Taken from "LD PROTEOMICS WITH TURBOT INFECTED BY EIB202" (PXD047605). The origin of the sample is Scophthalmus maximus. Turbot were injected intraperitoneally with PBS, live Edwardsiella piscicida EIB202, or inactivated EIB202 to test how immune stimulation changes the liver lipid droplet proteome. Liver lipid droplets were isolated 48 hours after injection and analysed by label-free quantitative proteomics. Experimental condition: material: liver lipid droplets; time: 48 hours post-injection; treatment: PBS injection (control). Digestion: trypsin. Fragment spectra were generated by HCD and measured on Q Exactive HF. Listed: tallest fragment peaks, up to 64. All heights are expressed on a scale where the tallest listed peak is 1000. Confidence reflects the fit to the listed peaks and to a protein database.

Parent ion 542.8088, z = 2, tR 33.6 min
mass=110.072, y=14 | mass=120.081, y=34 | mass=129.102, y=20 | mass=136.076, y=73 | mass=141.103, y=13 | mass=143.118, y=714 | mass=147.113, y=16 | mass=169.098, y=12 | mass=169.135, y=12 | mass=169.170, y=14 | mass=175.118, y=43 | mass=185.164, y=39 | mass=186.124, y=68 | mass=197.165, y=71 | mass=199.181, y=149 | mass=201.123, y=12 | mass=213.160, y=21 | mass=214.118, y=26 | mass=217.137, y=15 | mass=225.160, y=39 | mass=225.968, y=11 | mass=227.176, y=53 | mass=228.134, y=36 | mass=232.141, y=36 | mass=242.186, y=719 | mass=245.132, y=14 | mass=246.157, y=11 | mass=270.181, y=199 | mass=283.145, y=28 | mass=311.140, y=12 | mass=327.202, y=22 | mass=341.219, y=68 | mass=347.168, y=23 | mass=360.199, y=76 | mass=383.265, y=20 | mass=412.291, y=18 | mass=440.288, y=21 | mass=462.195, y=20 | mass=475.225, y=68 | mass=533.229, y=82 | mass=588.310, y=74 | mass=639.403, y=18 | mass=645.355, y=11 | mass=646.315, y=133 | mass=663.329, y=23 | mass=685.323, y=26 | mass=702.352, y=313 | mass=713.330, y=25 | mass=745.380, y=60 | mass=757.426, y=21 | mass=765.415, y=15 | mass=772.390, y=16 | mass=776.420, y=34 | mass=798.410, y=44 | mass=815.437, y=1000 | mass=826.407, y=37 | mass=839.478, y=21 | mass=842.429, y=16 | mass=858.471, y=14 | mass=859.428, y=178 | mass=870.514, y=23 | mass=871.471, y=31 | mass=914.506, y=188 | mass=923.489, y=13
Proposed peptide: (+57.02)-LVLNIDNAR, 0.85
Theoretical neutral mass: 1083.6037 Da | Precursor error: -0.6 ppm | Matched intensity: 70% | Bonds covered: 8 of 8 | Neutral mass: 1083.603 Da
Peak labels: 175.12 = y1 | 246.16 = y2 | 360.20 = y3 | 475.23 = y4 | 588.31 = y5 | 702.35 = y6 | 815.44 = y7 | 914.51 = y8 | 270.18 = b2 | 383.27 = b3 | 685.32 = y6-NH3 | 798.41 = y7-NH3 | 143.12 = a1 | 242.19 = a2 | 185.16 = internal-VL-CO | 213.16 = internal-VL | 228.13 = internal-LN | 327.20 = internal-VLN | 341.22 = internal-LNI | 440.29 = internal-VLNI